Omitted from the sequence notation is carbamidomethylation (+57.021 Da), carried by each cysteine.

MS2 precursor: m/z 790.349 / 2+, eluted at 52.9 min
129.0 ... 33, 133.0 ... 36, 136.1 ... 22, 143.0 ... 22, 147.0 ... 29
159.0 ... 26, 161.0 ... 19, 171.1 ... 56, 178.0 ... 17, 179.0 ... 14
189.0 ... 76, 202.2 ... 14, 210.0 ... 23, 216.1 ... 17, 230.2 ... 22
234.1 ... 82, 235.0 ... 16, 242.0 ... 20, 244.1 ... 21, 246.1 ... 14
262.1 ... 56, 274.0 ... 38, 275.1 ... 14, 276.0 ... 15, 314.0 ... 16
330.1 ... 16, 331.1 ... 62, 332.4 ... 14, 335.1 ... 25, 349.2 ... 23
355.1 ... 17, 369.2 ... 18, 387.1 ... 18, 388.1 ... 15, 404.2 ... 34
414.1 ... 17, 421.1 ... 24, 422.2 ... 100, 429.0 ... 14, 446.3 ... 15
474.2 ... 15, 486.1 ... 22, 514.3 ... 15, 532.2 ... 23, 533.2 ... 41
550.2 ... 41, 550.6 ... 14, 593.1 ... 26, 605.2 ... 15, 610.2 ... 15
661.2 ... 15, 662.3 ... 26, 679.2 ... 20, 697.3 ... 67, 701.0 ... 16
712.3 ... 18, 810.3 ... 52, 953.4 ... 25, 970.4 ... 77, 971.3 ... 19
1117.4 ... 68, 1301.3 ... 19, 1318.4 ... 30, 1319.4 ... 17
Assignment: CTSNFCLFQSTSK
Estimated confidence: 99%
Modified residues: only the fixed ones
Chemical formula: C66H102N18O23S2
Monoisotopic mass: 1578.6807 Da
Share of listed intensity explained: 55%
Precursor neutral mass: 1578.683 Da
Termini: one end was not made by the enzyme
What each peak is:
129.0 ... 33 = y1-H2O, 133.0 ... 36 = a1, 136.1 ... 22 = n/a, 143.0 ... 22 = n/a, 147.0 ... 29 = y1
159.0 ... 26 = n/a, 161.0 ... 19 = n/a, 171.1 ... 56 = n/a, 178.0 ... 17 = n/a, 179.0 ... 14 = n/a
189.0 ... 76 = n/a, 202.2 ... 14 = n/a, 210.0 ... 23 = n/a, 216.1 ... 17 = y2-H2O, 230.2 ... 22 = n/a
234.1 ... 82 = y2 or a2, 235.0 ... 16 = n/a, 242.0 ... 20 = n/a, 244.1 ... 21 = b2-H2O, 246.1 ... 14 = n/a
262.1 ... 56 = b2, 274.0 ... 38 = n/a, 275.1 ... 14 = n/a, 276.0 ... 15 = n/a, 314.0 ... 16 = n/a
330.1 ... 16 = n/a, 331.1 ... 62 = b3-H2O, 332.4 ... 14 = n/a, 335.1 ... 25 = y3, 349.2 ... 23 = b3 or y6 2+
355.1 ... 17 = n/a, 369.2 ... 18 = n/a, 387.1 ... 18 = n/a, 388.1 ... 15 = n/a, 404.2 ... 34 = y4-H2O
414.1 ... 17 = n/a, 421.1 ... 24 = n/a, 422.2 ... 100 = y4, 429.0 ... 14 = n/a, 446.3 ... 15 = n/a
474.2 ... 15 = n/a, 486.1 ... 22 = n/a, 514.3 ... 15 = n/a, 532.2 ... 23 = y5-H2O, 533.2 ... 41 = y5-NH3
550.2 ... 41 = y5, 550.6 ... 14 = n/a, 593.1 ... 26 = b5-NH3, 605.2 ... 15 = n/a, 610.2 ... 15 = b5
661.2 ... 15 = n/a, 662.3 ... 26 = n/a, 679.2 ... 20 = n/a, 697.3 ... 67 = y6, 701.0 ... 16 = n/a
712.3 ... 18 = n/a, 810.3 ... 52 = y7, 953.4 ... 25 = y8-NH3, 970.4 ... 77 = y8, 971.3 ... 19 = y8 13C
1117.4 ... 68 = y9, 1301.3 ... 19 = n/a, 1318.4 ... 30 = y11 or a11, 1319.4 ... 17 = n/a

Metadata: Proteolysis: trypsin. Precursors were fragmented using HCD. Expect fragment mass errors of up to 0.5 m/z.